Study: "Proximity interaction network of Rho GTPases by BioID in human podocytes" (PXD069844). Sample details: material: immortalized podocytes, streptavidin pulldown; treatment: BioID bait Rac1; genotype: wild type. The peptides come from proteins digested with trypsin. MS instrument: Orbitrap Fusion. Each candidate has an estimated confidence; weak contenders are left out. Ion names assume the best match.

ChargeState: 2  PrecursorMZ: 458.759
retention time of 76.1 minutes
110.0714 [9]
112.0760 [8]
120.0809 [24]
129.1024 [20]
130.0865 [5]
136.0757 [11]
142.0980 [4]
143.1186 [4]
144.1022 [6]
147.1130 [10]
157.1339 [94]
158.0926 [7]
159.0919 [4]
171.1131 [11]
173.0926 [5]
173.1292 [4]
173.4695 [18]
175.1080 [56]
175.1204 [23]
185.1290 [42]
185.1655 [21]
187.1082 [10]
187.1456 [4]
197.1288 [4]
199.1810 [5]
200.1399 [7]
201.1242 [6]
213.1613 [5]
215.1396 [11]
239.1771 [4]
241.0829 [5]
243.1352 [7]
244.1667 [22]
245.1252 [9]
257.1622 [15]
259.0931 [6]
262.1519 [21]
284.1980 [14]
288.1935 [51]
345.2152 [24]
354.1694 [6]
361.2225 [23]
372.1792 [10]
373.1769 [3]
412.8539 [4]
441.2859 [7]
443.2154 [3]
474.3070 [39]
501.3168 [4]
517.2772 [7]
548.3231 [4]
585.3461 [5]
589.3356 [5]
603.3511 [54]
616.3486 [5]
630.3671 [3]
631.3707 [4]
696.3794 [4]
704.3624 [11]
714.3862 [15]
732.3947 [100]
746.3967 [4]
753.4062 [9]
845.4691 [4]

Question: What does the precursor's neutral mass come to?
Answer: (m/z − 1.00728) × 2 = 915.503 Da.

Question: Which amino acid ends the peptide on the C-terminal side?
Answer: Arginine, R.

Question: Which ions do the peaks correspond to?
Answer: y1 +R 175.1204, y2 +S 262.1519, y3 +V 361.2225, y4 +L 474.3070, y5 +E 603.3511, y6 +E 732.3947, b2 +AL 185.1290, b4 +EE 443.2154, y1-NH3 158.0926, y2-NH3 245.1252, y6-H2O 714.3862, a2 157.1339, int. LV-CO 185.1655, int. VS 187.1082, int. LV 213.1613, int. LE-CO 215.1396, int. EE-H2O 241.0829, int. LE 243.1352, int. EE 259.0931, int. LEE-H2O 354.1694, int. LEE 372.1792

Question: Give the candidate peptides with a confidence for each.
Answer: ALEELVSR
Conf.: firm
Competing matches: none